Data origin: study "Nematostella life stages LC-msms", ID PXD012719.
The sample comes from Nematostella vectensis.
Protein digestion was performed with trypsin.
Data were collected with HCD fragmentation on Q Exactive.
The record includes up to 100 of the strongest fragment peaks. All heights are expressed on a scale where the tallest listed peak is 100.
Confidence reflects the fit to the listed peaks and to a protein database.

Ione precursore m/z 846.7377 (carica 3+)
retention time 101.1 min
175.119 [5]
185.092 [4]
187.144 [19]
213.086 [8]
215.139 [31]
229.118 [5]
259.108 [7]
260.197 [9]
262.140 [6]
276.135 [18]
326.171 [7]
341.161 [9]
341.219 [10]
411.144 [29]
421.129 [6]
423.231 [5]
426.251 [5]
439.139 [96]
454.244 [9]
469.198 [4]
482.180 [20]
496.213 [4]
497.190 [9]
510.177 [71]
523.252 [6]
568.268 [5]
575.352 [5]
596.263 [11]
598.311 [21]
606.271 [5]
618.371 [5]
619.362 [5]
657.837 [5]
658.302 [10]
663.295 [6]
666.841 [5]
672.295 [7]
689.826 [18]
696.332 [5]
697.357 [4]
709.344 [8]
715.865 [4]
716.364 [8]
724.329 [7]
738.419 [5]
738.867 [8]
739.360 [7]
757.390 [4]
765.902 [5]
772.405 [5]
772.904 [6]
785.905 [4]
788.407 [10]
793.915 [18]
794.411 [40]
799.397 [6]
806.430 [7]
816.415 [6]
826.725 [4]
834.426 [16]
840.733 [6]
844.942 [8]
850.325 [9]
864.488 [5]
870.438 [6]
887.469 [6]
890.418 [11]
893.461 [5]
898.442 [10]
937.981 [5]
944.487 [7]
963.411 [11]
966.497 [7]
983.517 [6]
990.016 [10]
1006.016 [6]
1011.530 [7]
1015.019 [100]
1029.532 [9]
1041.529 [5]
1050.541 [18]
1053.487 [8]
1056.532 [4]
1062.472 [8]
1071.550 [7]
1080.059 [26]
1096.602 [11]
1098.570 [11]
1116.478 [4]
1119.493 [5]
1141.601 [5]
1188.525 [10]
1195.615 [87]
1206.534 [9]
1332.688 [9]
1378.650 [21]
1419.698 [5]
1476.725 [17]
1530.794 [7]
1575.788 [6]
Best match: C[Pyro-carbamidomethyl]GTHAPGWIVGSHPSLC[Carbamidomethyl]YSLVTR
Posterior probability: 70%
Next best: something unlisted (30%)
Neutral mass: 2537.191 Da
Annotation:
- y1, 175.119
- y5, 575.352
- y6, 738.419
- y7, 898.442
- y8, 1011.530
- y9, 1098.570
- y10, 1195.615
- y10²⁺, 598.311
- y11, 1332.688
- y11²⁺, 666.841
- y12, 1419.698
- y13, 1476.725
- y13²⁺, 738.867
- y14, 1575.788
- y14²⁺, 788.407
- y15²⁺, 844.942
- y16²⁺, 937.981
- y17²⁺, 966.497
- y18²⁺, 1015.019
- y19²⁺, 1050.541
- b4, 439.139
- b5, 510.177
- b8, 850.325
- b9, 963.411
- b10, 1062.472
- b11, 1119.493
- b12, 1206.534
- b13²⁺, 672.295
- y11-H2O²⁺, 657.837
- y18-H2O²⁺, 1006.016
- y19-H2O²⁺, 1041.529
- b4-H2O, 421.129
- b12-H2O, 1188.525
- b13-H2O²⁺, 663.295
- a4, 411.144
- a5, 482.180
- precursor-H2O³⁺, 840.733
- int(PS), 185.092
- int(PGW), 341.161
- int(PGWI), 454.244